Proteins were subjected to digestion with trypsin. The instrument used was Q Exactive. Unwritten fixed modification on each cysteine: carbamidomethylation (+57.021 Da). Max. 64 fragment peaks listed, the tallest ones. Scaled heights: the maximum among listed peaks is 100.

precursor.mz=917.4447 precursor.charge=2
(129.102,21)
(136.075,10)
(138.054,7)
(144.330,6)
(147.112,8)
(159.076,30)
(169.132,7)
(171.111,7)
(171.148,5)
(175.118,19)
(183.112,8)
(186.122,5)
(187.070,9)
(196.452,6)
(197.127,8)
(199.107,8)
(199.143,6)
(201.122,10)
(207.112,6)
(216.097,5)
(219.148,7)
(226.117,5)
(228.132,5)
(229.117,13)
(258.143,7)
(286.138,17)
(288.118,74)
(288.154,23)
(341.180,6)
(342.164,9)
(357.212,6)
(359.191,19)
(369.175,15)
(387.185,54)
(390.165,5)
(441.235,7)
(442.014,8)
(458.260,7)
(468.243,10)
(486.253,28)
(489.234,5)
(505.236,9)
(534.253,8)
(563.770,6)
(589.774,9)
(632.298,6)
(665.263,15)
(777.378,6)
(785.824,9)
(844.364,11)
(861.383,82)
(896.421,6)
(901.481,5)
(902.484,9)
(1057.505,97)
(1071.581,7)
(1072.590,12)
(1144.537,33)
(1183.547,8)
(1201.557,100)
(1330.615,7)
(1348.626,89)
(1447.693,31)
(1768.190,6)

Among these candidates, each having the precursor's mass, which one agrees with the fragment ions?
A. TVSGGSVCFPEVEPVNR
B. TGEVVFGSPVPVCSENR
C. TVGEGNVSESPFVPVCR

The answer is TGEVVFGSPVPVCSENR, option B. b and y ions matched: 4 for A, 14 for B and 5 for C.

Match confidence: 99%
Assignments: 175.12 -> y1 | 505.24 -> y4 | 665.26 -> y5 | 861.38 -> y7 | 1057.51 -> y9 | 1144.54 -> y10 | 1201.56 -> y11 | 1348.63 -> y12 | 1447.69 -> y13 | 159.08 -> b2 | 288.12 -> b3 | 387.19 -> b4 | 486.25 -> b5 | 777.38 -> b8 | 844.36 -> y7-NH3 | 563.77 -> y10-H2O²⁺ | 1183.55 -> y11-H2O | 1330.62 -> y12-H2O | 369.18 -> b4-H2O | 468.24 -> b5-H2O | 359.19 -> a4 | 458.26 -> a5 | 169.13 -> int PV-CO | 171.15 -> int VV-CO | 187.07 -> int GE | 197.13 -> int PV | 199.14 -> int VV | 201.12 -> int EV-CO | 229.12 -> int EV | 286.14 -> int GEV | 341.18 -> int GSPV